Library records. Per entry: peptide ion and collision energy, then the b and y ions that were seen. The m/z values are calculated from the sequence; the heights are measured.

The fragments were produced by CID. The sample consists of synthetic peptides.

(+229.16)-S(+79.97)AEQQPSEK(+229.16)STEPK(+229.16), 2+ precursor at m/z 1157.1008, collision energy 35
[376.276:12.0] = y1
[397.169:3.0] = b1
[473.328:100.0] = y2
[597.248:14.0] = b3
[602.371:8.0] = y3
[703.419:8.0] = y4
[725.307:10.0] = b4
[730.922:3.0] = y9 2+
[790.451:17.0] = y5
[794.951:3.0] = y10 2+
[805.895:3.0] = b10 2+
[853.365:41.0] = b5
[856.419:1.0] = b11 2+
[858.980:17.0] = y11 2+
[920.940:10.0] = b12 2+
[923.502:11.0] = y12 2+
[950.418:7.0] = b6
[959.020:43.0] = y13 2+
[969.467:6.0] = b13 2+
[1037.450:3.0] = b7
[1147.709:4.0] = y6
[1276.751:5.0] = y7
[1363.783:3.0] = y8
[1460.836:73.0] = y9
[1523.751:9.0] = b9
[1588.895:9.0] = y10
[1716.953:9.0] = y11
[1840.873:29.0] = b12
[1917.033:6.0] = y13

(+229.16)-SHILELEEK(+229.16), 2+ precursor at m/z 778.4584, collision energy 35
[317.202:14.0] = b1
[376.276:36.0] = y1
[454.261:47.0] = b2
[505.318:47.0] = y2
[567.345:60.0] = b3
[620.361:13.0] = y8 2+
[634.361:35.0] = y3
[680.429:41.0] = b4
[747.445:67.0] = y4
[809.472:55.0] = b5
[876.488:47.0] = y5
[922.556:24.0] = b6
[989.572:100.0] = y6
[1051.599:34.0] = b7
[1102.656:37.0] = y7
[1180.641:29.0] = b8
[1239.715:24.0] = y8

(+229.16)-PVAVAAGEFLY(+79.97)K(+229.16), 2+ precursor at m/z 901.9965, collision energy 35
[376.276:43.0] = y1
[426.291:30.0] = b2
[497.328:57.0] = b3
[568.783:8.0] = y7 2+
[596.397:64.0] = b4
[604.302:11.0] = y8 2+
[619.305:27.0] = y2
[653.836:3.0] = y9 2+
[667.434:67.0] = b5
[689.354:8.0] = y10 2+
[732.389:22.0] = y3
[738.471:57.0] = b6
[795.493:24.0] = b7
[879.458:100.0] = y4
[924.535:43.0] = b8
[1008.500:6.0] = y5
[1065.522:68.0] = y6
[1071.604:26.0] = b9
[1136.559:51.0] = y7
[1184.688:22.0] = b10
[1207.596:66.0] = y8
[1306.665:29.0] = y9
[1377.702:24.0] = y10
[1427.717:19.0] = b11
[1476.770:5.0] = y11

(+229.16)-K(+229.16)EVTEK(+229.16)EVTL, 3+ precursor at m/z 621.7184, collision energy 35
[233.150:4.2] = y2
[294.218:12.5] = b1 2+
[358.739:100.0] = b2 2+
[408.273:54.2] = b3 2+
[458.797:33.3] = b4 2+
[474.284:4.2] = y6 2+
[523.318:45.8] = b5 2+
[587.428:8.3] = b1
[701.947:25.0] = b6 2+
[716.471:8.3] = b2
[766.469:66.7] = b7 2+
[815.539:41.7] = b3
[818.518:33.3] = y5
[866.527:8.3] = b9 2+
[947.561:12.5] = y6
[1045.629:4.2] = b5
[1048.609:29.2] = y7
[1147.677:12.5] = y8
[1276.720:4.2] = y9

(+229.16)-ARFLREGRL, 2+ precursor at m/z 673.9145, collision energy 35
[345.224:2.0] = y3
[457.308:1.0] = b2
[501.806:1.0] = b6 2+
[608.367:100.0] = b8 2+
[873.562:5.0] = b5
[1002.605:1.0] = b6
[1059.626:1.0] = b7